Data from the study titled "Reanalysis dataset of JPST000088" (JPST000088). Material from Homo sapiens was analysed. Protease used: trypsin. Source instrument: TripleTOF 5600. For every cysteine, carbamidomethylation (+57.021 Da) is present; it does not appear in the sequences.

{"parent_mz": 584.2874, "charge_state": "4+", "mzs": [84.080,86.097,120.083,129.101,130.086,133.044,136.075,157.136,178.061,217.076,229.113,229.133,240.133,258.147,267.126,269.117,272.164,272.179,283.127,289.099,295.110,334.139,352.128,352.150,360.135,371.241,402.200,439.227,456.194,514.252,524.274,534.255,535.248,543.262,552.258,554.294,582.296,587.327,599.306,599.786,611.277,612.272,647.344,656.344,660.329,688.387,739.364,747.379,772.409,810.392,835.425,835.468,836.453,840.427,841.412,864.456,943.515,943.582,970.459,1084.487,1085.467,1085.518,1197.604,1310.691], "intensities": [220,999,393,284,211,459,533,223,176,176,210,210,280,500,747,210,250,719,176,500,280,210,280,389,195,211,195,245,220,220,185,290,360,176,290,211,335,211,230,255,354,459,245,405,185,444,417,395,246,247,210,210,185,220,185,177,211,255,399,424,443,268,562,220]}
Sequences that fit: {"MYGISLCQAILDETKGDYEK": "90%"}
Mods: only the fixed ones
Molecular formula: C101H160N24O35S2
Mass error: +12.2 ppm
Share of listed intensity explained: 31%
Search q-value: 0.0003
Protein: Annexin A1 (ANXA1, P04083)
Location: 318-337
Organism: Homo sapiens
Precursor neutral mass: 2333.120 Da
Order not fixed by the main ion series: M1-Y2, I4-S5, L6-L11, D12-E13, G16-D17, Y18-K20
Matched peaks: 86.097: imm L/I, 130.086: y(1)-NH3, 133.044: imm C(cam), 136.075: imm Y, 258.147: y(2)-H2O, 269.117: y(4)-NH3²⁺, 295.110: b(2), 352.128: b(3), 360.135: internal-CQA, 402.200: internal-TKGD, 439.227: y(3), 552.258: b(5), 611.277: y(5), 739.364: y(6), 840.427: y(7), 1084.487: y(9), 1085.518: b(19)-H2O²⁺